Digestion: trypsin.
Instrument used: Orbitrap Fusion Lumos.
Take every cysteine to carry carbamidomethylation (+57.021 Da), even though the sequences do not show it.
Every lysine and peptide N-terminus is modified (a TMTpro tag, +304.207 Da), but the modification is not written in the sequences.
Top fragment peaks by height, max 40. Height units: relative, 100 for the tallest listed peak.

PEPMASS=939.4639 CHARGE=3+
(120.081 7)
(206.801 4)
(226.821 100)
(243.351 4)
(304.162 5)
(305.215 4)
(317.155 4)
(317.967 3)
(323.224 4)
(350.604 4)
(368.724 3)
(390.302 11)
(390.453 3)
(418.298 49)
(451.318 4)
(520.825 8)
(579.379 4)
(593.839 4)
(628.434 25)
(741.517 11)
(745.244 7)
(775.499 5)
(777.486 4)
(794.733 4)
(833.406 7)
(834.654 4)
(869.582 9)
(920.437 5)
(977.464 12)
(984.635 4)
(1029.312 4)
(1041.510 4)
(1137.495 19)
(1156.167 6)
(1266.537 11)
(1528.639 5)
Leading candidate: IPLLQNGTFDFECGSTTNNVER
How sure: very high, 99%
Also possible: nothing close
Modified residues: only the fixed ones | Elemental formula: C115[13C]7H191N31[15N]2O41S | Calculated mass: 2815.3771 Da | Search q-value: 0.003
Peak assignments: b1 418.298; b3 628.434; y10 1137.495; y9 977.464; a1 390.302; y11 1266.537; b4 741.517; b5 869.582; F immonium 120.081; y7 833.406; y8 920.437; y2 304.162; y13 1528.639; tag ion 305.215